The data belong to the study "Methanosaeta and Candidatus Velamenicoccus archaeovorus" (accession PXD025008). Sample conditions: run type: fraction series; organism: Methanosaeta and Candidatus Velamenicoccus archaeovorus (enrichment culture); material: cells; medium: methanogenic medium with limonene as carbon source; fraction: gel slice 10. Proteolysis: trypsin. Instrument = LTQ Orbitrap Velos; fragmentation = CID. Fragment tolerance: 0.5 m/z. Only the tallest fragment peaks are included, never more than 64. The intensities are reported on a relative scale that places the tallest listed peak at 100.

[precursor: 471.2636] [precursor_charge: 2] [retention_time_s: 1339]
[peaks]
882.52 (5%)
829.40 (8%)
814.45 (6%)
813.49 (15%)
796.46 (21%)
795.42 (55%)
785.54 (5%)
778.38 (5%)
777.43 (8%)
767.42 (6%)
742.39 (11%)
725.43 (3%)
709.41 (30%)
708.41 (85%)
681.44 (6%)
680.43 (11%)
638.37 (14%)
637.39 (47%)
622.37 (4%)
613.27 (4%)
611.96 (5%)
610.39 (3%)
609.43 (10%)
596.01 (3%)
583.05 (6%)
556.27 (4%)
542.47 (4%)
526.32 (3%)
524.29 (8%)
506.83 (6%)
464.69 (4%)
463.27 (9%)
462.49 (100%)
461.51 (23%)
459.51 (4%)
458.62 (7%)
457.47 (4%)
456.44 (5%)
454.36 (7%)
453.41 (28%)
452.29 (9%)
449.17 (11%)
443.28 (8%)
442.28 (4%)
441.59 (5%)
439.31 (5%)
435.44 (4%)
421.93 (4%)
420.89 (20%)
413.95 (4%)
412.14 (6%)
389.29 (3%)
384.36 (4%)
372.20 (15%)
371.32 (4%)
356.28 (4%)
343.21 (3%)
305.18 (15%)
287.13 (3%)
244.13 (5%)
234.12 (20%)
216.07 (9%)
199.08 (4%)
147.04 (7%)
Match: RYFGIASK
Probability correct: 0.99
Modified residues: none | Backbone bonds with an ion: 5 of 7 | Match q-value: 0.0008
Marked peaks: 147.04 (y1+), 216.07 (y2-H2O+), 234.12 (y2+), 305.18 (y3+), 439.31 (a3+), 449.17 (b3-H2O+), 462.49 (precursor-H2O++), 524.29 (b4+), 622.37 (y6+), 637.39 (b5+), 638.37 (b5+ 13C), 680.43 (a6+), 708.41 (b6+), 709.41 (b6+ 13C), 777.43 (b7-H2O+), 795.42 (b7+), 796.46 (b7+ 13C)